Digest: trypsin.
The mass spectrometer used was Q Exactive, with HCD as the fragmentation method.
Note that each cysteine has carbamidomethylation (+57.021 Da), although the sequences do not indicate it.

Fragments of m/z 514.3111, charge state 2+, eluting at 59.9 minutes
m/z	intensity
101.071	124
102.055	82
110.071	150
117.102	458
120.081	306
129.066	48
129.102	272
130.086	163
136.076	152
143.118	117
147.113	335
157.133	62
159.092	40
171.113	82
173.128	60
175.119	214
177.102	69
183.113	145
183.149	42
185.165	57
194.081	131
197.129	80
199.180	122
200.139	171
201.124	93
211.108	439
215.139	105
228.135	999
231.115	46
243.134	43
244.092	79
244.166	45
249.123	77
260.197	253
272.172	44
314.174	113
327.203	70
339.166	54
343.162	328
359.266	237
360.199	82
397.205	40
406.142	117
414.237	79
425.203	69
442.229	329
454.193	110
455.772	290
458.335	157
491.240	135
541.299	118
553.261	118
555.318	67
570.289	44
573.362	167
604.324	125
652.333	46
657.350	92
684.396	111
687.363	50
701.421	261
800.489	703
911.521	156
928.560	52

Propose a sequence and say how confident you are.
VQVQDVVLK (0.99)

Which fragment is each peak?
m/z 101.071: Imm-Q
m/z 129.102: y1-H2O+
m/z 130.086: y1-NH3+
m/z 147.113: y1+
m/z 200.139: a2+
m/z 211.108: b2-NH3+
m/z 228.135: b2+
m/z 244.092: int QD
m/z 260.197: y2+
m/z 314.174: int DVV
m/z 327.203: b3+
m/z 343.162: int VQD
m/z 359.266: y3+
m/z 442.229: int VQDV
m/z 455.772: y8-H2O++
m/z 458.335: y4+
m/z 553.261: b5-NH3+
m/z 570.289: b5+
m/z 573.362: y5+
m/z 652.333: b6-NH3+
m/z 684.396: y6-NH3+
m/z 701.421: y6+
m/z 800.489: y7+
m/z 911.521: y8-NH3+

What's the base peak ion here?
The peak at m/z 228.135 comes from b2+, that is, the first 2 residues (VQ), charge 1+.

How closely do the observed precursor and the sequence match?
+0.3 ppm, based on a calculated m/z of 514.3109.